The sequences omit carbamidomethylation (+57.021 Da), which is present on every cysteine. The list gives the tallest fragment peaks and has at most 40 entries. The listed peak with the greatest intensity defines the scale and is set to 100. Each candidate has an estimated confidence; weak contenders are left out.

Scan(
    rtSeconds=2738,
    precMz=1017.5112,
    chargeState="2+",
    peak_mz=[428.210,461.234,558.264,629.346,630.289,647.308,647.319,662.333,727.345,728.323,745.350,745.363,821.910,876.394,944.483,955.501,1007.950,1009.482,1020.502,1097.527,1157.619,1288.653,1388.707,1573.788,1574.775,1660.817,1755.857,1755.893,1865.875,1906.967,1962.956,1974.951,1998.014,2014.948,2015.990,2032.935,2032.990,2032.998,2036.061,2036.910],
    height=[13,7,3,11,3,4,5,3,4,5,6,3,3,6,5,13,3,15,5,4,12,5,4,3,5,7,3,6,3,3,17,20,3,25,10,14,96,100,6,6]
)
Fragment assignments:
- y_4, 461.234
- y_5, 647.319
- y_9, 1097.527
- b_5, 629.346
- b_13, 1573.788
- b_14, 1660.817
- b_16²⁺, 944.483
- y_5-NH3, 630.289
- b_14-H2O²⁺, 821.910
- b_15-H2O, 1755.893
Proposed sequence: VKIQCPPNSYSIWSINQ (0.90)
Mods: only the fixed ones
Intensity explained: 12%
Stretches of unproven order: V1-C5, P6-N8, S9-I12, I15-N16

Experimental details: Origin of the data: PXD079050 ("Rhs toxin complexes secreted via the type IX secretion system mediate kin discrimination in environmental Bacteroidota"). The biological source of the sample is Chryseobacterium nematophagum. The sample: material: culture supernatant (secreted proteins); genotype: wild type; time: overnight culture; extract: TCA precipitation. Protein digestion was performed with trypsin. Run on timsTOF HT.